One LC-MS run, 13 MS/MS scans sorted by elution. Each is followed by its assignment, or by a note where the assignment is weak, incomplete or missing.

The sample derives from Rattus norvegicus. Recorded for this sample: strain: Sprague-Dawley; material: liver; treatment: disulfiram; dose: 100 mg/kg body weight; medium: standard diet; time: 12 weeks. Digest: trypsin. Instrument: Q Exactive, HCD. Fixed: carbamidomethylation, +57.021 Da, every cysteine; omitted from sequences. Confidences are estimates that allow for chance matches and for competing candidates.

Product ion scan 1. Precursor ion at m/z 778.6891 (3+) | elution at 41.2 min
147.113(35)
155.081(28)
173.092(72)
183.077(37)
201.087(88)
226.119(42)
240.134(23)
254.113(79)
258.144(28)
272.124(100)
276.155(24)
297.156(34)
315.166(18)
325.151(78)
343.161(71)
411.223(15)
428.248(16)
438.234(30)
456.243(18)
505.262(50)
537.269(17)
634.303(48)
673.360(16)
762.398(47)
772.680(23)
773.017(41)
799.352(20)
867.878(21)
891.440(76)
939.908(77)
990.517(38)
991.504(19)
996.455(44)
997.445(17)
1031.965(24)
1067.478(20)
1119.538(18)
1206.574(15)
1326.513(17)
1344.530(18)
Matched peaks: 147.113 y1+ +K | 276.155 y2+ +E | 505.262 y4+ +TQ | 634.303 y5+ +E | 762.398 y6+ +K | 891.440 y7+ +E | 990.517 y8+ +V | 1119.538 y9+ +E | 1206.574 y10+ +S | 799.352 y14++ | 867.878 y15++ +H | 939.908 y17++ +GS | 996.455 y18++ +L | 1031.965 y19++ +A | 1067.478 y20++ +A | 201.087 b2+ +EA | 272.124 b3+ +A | 343.161 b4+ +A | 456.243 b5+ +L | 1344.530 b14+ | 258.144 y2-H2O+ | 183.077 b2-H2O+ | 254.113 b3-H2O+ | 325.151 b4-H2O+ | 438.234 b5-H2O+ | 173.092 a2+ | 315.166 a4+ | 428.248 a5+ | 772.680 parent-H2O+++ | 773.017 parent-NH3+++
Call: EAAALGSHGSCSSEVEKETQEK
Posterior probability: 0.99
Next best: none
Modified residues: only the fixed ones
Monoisotopic mass: 2333.0441 Da
Residues whose order the peaks leave open: E1-A2, G6-S7, G9-S12, T19-Q20

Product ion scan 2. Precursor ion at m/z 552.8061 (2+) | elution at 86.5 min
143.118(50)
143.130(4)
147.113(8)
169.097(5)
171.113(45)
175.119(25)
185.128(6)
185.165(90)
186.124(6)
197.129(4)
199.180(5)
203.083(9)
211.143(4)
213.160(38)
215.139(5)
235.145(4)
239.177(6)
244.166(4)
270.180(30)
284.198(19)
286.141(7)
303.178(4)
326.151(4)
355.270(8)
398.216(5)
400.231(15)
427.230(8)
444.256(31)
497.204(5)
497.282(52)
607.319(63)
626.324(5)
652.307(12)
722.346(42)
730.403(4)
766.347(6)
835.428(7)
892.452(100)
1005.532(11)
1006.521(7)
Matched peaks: 175.119 y1+ +R | 444.256 y4+ +PAT | 607.319 y5+ +Y | 722.346 y6+ +D | 835.428 y7+ +I | 892.452 y8+ +G | 1005.532 y9+ +L | 213.160 b2+ +VL | 270.180 b3+ +G | 427.230 y4-NH3+ | 185.165 a2+ | 143.118 internal LG-CO | 169.097 internal PA | 171.113 internal LG | 284.198 internal LGI | 286.141 internal GID
Call: VLGIDYPATR
Posterior probability: 0.99
Next best: none
Modified residues: none
Monoisotopic mass: 1103.5975 Da
Residues whose order the peaks leave open: P7-T9

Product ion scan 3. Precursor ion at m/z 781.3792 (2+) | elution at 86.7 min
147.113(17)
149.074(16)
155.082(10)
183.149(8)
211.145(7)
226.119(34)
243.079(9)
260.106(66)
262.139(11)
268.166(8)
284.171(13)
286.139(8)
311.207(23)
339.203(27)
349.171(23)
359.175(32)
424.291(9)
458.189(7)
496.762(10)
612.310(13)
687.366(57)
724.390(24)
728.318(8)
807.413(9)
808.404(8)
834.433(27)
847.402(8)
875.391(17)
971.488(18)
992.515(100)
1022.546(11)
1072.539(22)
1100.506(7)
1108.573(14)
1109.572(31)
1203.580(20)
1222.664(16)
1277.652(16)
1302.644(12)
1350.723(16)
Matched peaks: 147.113 y1+ +K | 262.139 y2+ +D | 349.171 y3+ +S | 687.366 y7+ | 834.433 y8+ +F | 971.488 y9+ +H | 1072.539 y10+ +T | 1203.580 y11+ +M | 1302.644 y12+ +V | 260.106 b2+ +MQ | 359.175 b3+ +V | 728.318 b6+ +MTH | 875.391 b7+ +F | 1100.506 b10+ +PGA | 243.079 b2-NH3+ | 155.082 internal PG | 226.119 internal PGA | 339.203 internal PGAI
Call: MQVMTHFPGAISDK
Posterior probability: 0.99
Next best: none
Modified residues: none
Monoisotopic mass: 1560.7429 Da
Residues whose order the peaks leave open: M1-Q2, P8-A10

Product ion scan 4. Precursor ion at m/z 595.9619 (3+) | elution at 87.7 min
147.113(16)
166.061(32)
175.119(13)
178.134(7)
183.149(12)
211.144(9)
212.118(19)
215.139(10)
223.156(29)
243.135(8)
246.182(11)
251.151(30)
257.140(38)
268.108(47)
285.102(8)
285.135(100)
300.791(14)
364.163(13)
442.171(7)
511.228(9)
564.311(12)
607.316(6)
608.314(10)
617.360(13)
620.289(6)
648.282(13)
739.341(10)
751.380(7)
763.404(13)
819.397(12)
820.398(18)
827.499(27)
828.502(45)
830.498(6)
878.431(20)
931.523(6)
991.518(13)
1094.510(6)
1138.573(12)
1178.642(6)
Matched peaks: 147.113 y1+ +K | 246.182 y2+ +V | 564.311 y5+ +GNF | 763.404 y7+ +AQ | 878.431 y8+ +D | 991.518 y9+ +L | 1138.573 y10+ +F | 751.380 y13++ +PEH | 285.135 b2+ +FH | 511.228 b4+ +PE | 648.282 b5+ +H | 1094.510 b9+ | 820.398 b14++ | 257.140 a2+ | 620.289 a5+ | 364.163 internal HPE | 739.341 internal PEHFLD
Call: FHPEHFLDAQGNFVK
Posterior probability: 0.99
Next best: none
Modified residues: none
Monoisotopic mass: 1784.8635 Da
Residues whose order the peaks leave open: F1-H2, P3-E4, G11-F13

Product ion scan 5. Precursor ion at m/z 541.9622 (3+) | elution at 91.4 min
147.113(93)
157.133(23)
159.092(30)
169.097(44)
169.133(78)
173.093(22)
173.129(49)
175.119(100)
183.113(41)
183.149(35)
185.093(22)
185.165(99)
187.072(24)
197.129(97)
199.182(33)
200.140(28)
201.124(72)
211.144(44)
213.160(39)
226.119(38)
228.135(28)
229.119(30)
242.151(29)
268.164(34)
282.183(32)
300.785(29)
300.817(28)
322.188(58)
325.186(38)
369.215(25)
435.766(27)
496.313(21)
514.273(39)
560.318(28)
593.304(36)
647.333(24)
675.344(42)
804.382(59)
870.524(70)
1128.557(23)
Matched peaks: 175.119 y1+ +R | 560.318 y5+ | 675.344 y6+ +D | 804.382 y7+ +E | 1128.557 y11+ | 201.124 b2+ +VT | 496.313 b5+ +VPV | 183.113 b2-H2O+ | 282.183 b3-H2O+ | 173.129 a2+ | 226.119 internal PAG | 228.135 internal AGV | 268.164 internal VPA | 325.186 internal VPAG
Call: VTVPVPAGVEDGQTVR
Posterior probability: 0.90
Next best: none
Modified residues: none
Monoisotopic mass: 1622.8628 Da
Residues whose order the peaks leave open: V1-T2, V3-V5, P6-V9, G12-V15

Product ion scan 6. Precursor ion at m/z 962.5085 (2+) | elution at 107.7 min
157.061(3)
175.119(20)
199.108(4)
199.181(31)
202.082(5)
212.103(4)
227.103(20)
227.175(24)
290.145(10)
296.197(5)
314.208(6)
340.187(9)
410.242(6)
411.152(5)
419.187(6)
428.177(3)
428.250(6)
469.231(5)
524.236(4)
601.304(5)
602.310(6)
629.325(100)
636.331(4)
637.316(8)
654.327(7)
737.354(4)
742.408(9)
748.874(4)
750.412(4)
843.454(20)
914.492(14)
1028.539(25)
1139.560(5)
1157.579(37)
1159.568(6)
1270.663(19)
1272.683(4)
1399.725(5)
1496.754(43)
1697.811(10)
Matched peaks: 175.119 y1+ +R | 290.145 y2+ +D | 419.187 y3+ +E | 629.325 y5+ +PI | 742.408 y6+ +I | 843.454 y7+ +T | 914.492 y8+ +A | 1028.539 y9+ +N | 1157.579 y10+ +E | 1270.663 y11+ +I | 1496.754 y13+ +PE | 227.175 b2+ +LI | 314.208 b3+ +S | 428.250 b4+ +N | 1139.560 y10-H2O+ | 296.197 b3-H2O+ | 410.242 b4-H2O+ | 636.331 b6-H2O+ | 637.316 b6-NH3+ | 199.181 a2+ | 199.108 internal PE-CO | 202.082 internal SN | 212.103 internal NP | 227.103 internal PE | 340.187 internal PEI | 428.177 internal SNPE | 469.231 internal PEIE
Call: LISNPEIENATIPIEDR
Posterior probability: 0.99
Next best: none
Modified residues: none
Monoisotopic mass: 1922.9949 Da
Residues whose order the peaks leave open: P5-E6, P13-I14

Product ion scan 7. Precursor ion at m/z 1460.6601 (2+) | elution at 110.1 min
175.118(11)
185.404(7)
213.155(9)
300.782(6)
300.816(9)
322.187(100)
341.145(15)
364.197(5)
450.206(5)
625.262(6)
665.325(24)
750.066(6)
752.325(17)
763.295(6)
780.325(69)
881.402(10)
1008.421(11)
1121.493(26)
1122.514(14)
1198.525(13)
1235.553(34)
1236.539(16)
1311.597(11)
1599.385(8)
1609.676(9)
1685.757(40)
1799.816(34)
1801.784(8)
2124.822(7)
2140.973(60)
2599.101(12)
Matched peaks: 175.118 y1+ +R | 322.187 y2+ +F | 665.325 y5+ +VED | 881.402 y7+ +TD | 1198.525 y10+ +STE | 1311.597 y11+ +L | 1685.757 y14+ +PNY | 1799.816 y15+ +N | 780.325 b7+ | 1008.421 b9+ +PM | 1121.493 b10+ +I | 1235.553 b11+ +N | 1609.676 b14+ +PNY | 2140.973 b19+ | 2599.101 b23+ | 625.262 b6-H2O+ | 763.295 b7-NH3+ | 341.145 internal PQD
Call: STNPQDHPMINPNYLSTETDVEDFR
Posterior probability: 0.90
Next best: none
Modified residues: none
Monoisotopic mass: 2919.2981 Da
Residues whose order the peaks leave open: S1-H7, P8-M9, P12-Y14, S16-E18, V21-D23

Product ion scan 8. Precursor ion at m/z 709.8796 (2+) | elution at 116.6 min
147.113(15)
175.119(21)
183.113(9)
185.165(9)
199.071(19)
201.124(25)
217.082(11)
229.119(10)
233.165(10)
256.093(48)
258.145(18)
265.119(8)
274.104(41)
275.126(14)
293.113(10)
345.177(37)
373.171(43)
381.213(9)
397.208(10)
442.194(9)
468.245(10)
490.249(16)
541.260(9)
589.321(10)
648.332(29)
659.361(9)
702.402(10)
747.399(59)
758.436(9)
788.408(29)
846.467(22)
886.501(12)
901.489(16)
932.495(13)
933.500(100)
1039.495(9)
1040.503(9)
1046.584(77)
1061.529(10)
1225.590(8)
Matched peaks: 175.119 y1+ +R | 648.332 y6+ | 747.399 y7+ +V | 846.467 y8+ +V | 933.500 y9+ +S | 1046.584 y10+ +I | 217.082 b2+ +DT | 274.104 b3+ +G | 373.171 b4+ +V | 199.071 b2-H2O+ | 256.093 b3-H2O+ | 468.245 b5-H2O+ | 345.177 a4+ | 183.113 internal IS-H2O | 201.124 internal IS | 229.119 internal LD | 258.145 internal TGV
Call: DTGVISVVTSGLDR
Posterior probability: 0.99
Next best: none
Modified residues: none
Monoisotopic mass: 1417.7413 Da
Residues whose order the peaks leave open: D1-T2, T9-D13

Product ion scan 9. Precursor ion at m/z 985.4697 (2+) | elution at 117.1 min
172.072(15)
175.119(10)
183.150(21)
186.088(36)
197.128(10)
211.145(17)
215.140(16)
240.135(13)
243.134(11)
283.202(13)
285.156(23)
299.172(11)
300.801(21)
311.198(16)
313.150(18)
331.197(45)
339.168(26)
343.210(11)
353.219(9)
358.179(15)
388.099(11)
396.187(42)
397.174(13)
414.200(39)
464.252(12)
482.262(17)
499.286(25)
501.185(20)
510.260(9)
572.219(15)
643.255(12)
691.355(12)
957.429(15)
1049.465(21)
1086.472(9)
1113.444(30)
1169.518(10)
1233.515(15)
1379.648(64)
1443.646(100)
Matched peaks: 331.197 y3+ +PSK | 957.429 y8+ | 1086.472 y9+ +E | 1233.515 y10+ +M(+15.99) | 1443.646 y12+ +PI | 243.134 b2+ +EL | 414.200 b4+ +NG | 1169.518 y10-CH4SO+ | 1379.648 y12-CH4SO+ | 339.168 b3-H2O+ | 396.187 b4-H2O+ | 397.174 b4-NH3+ | 510.260 b5-NH3+ | 215.140 a2+ | 172.072 internal NG | 183.150 internal LP-CO | 211.145 internal LP | 285.156 internal LNG | 358.179 internal PIM(+15.99)
Call: ELNGLPIM(+15.99)ESNYFDPSK
Posterior probability: 0.90
Next best: none
Modified residues: oxidation on M8
Monoisotopic mass: 1968.9139 Da
Residues whose order the peaks leave open: E1-L2, N3-G4, P6-I7, S10-D14, P15-K17

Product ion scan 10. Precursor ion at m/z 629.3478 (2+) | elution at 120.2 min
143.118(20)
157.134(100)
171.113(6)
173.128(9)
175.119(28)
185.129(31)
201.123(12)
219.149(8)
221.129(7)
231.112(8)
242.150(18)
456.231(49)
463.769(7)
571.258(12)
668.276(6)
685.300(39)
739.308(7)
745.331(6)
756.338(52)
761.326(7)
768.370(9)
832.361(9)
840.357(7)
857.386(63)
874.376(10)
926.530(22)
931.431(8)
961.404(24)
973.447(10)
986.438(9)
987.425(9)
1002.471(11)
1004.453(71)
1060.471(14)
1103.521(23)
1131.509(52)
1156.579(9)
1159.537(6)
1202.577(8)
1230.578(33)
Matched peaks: 926.530 y8+ | 463.769 y8++ | 201.123 b2+ +IS | 173.128 a2+
Call: ISMPDLNLNLK
Posterior probability: 0.35
Next best: ISMPNIDLNLK [0.25]
The fragments do not clearly separate these candidates.
Further peaks fit a co-eluting peptide: ALGISPFHEYAEVVFTANDSGHR (4+), giving 175.119 y1+ | 185.129 b2+ | 242.150 b3+ | 456.231 y4+ | 571.258 y5+ | 685.300 y6+ | 756.338 y7+ | 857.386 y8+ | 1004.453 y9+ | 1103.521 y10+

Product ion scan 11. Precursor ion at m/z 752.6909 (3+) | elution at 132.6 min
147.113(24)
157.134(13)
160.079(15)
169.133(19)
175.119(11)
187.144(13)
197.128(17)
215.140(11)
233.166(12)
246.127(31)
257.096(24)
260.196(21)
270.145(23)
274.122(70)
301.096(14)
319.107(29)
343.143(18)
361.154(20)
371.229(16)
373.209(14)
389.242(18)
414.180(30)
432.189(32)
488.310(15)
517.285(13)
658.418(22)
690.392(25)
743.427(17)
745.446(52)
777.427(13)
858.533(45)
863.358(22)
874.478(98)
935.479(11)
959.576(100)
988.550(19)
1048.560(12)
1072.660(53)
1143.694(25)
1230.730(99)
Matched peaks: 175.119 y1+ +R | 690.392 y6+ | 777.427 y7+ +S | 874.478 y8+ +P | 863.358 b7+
Call: FPM(+15.99)NLEDINEYPSPIGFTR
Posterior probability: 0.90
Next best: none
Modified residues: oxidation on M3
Monoisotopic mass: 2255.0569 Da
Residues whose order the peaks leave open: F1-D7, I8-Y11, P14-T18
Further peaks fit a co-eluting peptide: LCSALTLSGLVEIK (2+), giving 147.113 y1+ | 260.196 y2+ | 274.122 b2+ | 361.154 b3+ | 389.242 y3+ | 432.189 b4+ | 488.310 y4+ | 658.418 y6+ | 745.446 y7+ | 858.533 y8+ | 959.576 y9+ | 1072.660 y10+ | 1143.694 y11+ | 1230.730 y12+

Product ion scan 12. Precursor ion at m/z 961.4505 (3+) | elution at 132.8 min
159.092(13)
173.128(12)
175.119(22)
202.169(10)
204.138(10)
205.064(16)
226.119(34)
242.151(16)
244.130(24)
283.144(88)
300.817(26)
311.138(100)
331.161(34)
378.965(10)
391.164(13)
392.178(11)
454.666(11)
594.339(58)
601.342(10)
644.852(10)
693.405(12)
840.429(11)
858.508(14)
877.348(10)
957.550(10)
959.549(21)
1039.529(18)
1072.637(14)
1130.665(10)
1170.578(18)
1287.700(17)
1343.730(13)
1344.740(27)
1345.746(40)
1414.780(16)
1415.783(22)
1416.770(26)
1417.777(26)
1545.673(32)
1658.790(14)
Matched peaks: 594.339 y5+ | 693.405 y6+ +V | 840.429 y7+ +M(+15.99) | 1039.529 y9+ +AQ | 1170.578 y10+ +M | 1545.673 y13+ +CTN | 1658.790 y14+ +I | 311.138 b2+ +FY | 283.144 a2+ | 242.151 internal IQ | 159.092 imm(W)
Call: FYIQGGDWGSLICTNMAQM(+15.99)VPNHVK
Posterior probability: 0.90
Next best: none
Modified residues: oxidation on M19
Monoisotopic mass: 2881.3350 Da
Residues whose order the peaks leave open: F1-Y2, I3-L11, C13-N15, A17-Q18, P21-K25

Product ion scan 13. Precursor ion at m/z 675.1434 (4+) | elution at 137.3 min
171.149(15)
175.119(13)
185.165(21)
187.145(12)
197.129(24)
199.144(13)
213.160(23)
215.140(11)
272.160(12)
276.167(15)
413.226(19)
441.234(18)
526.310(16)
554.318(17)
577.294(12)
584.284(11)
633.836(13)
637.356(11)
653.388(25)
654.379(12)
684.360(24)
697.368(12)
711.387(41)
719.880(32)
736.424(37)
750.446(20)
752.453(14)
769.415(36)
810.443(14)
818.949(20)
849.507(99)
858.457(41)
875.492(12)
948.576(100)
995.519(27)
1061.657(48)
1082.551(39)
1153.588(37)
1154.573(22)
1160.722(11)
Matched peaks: 175.119 y1+ +R | 276.167 y2+ +T | 413.226 y3+ +H | 526.310 y4+ +L | 711.387 y6+ +GQ | 858.457 y7+ +F | 995.519 y8+ +H | 1082.551 y9+ +S | 1153.588 y10+ +A | 577.294 y10++ | 633.836 y11++ +I | 684.360 y12++ +T | 719.880 y13++ +A | 769.415 y14++ +V | 818.949 y15++ +V | 875.492 y16++ +I | 197.129 b2+ +VP | 736.424 b7+ | 849.507 b8+ +L | 948.576 b9+ +V | 1061.657 b10+ +I | 1160.722 b11+ +V | 810.443 y15-NH3++ | 171.149 internal VV-CO | 185.165 internal LV-CO | 187.145 internal TI-CO | 199.144 internal VV | 213.160 internal LV | 215.140 internal TI | 272.160 internal VAT | 441.234 internal PTEL | 554.318 internal PTELL | 637.356 internal PVPTEL | 653.388 internal PTELLV
Call: VPVPTELLVIVVATIASHFGQLHTR
Posterior probability: 0.98
Next best: none
Modified residues: none
Monoisotopic mass: 2696.5378 Da
Residues whose order the peaks leave open: V1-P2, V3-L7, G20-Q21